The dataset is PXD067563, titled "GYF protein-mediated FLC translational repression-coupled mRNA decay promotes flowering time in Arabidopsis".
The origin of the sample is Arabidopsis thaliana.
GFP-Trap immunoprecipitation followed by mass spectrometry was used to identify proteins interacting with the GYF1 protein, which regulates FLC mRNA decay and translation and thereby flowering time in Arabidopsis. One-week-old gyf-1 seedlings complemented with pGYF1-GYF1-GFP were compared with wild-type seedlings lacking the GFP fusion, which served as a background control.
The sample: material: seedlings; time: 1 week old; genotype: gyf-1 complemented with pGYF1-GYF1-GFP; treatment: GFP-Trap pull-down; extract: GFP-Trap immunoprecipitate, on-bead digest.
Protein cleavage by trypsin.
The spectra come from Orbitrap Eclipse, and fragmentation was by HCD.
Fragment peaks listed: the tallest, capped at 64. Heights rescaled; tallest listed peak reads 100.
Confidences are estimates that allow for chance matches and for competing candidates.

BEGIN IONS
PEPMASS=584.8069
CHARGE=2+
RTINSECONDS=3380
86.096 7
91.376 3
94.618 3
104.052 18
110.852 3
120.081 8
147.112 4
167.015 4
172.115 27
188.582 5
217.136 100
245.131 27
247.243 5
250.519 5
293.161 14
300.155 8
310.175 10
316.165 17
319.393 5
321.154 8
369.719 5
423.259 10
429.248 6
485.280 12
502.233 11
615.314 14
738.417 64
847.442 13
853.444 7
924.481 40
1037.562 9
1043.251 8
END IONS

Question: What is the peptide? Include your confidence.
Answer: {"MLADPAFLYK": 0.99}

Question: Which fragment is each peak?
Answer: imm L/I 86.096, imm M 104.052, imm F 120.081, y_1 147.112, a_2 217.136, b_2 245.131, internal LAD 300.155, y_2 310.175, b_3 316.165, y_3 423.259, internal PAFL 429.248, y_6 738.417, y_7 853.444, y_8 924.481, y_9 1037.562